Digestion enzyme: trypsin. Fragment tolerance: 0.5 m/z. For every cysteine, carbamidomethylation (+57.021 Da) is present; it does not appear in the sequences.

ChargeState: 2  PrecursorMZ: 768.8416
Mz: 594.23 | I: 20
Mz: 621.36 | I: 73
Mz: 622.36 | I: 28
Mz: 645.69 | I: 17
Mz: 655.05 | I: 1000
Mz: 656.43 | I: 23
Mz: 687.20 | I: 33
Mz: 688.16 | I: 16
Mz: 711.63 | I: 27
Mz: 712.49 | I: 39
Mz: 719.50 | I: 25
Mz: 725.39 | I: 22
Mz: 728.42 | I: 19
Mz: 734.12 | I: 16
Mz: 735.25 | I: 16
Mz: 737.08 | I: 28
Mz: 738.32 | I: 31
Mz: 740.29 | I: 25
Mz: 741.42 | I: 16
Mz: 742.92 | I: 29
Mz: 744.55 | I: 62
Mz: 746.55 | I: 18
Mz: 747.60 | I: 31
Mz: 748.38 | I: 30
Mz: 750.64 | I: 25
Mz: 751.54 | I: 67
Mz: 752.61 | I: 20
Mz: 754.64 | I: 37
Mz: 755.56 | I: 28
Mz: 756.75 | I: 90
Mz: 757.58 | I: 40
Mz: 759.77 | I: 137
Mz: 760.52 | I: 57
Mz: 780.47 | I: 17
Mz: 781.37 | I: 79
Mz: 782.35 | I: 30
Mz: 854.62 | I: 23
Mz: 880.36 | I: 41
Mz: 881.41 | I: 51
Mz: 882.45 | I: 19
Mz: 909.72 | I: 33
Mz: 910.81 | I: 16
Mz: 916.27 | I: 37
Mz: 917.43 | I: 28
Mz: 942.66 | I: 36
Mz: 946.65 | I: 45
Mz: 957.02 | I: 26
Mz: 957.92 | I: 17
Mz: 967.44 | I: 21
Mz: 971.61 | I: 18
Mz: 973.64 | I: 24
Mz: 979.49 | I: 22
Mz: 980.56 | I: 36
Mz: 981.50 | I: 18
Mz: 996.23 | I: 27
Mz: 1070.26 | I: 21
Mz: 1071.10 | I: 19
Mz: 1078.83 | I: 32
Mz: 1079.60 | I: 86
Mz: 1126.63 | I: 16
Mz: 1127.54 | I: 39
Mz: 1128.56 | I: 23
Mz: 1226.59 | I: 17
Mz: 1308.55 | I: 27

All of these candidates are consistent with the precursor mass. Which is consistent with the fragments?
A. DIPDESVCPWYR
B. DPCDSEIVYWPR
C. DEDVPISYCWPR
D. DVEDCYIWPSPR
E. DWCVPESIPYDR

Choose A, DIPDESVCPWYR. Counting the matched b and y ions gives 9 for A, 4 for B, 6 for C, 4 for D and 2 for E.

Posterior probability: 98%
Peak annotations:
mz,ion
621.36,y4
622.36,y4 iso1
655.05,y10++
738.32,b7-H2O
759.77,prec-H2O++
781.37,y5
782.35,y5 iso1
880.36,y6
916.27,b8
917.43,b8 iso1
967.44,y7
1079.60,y8-NH3
1308.55,y10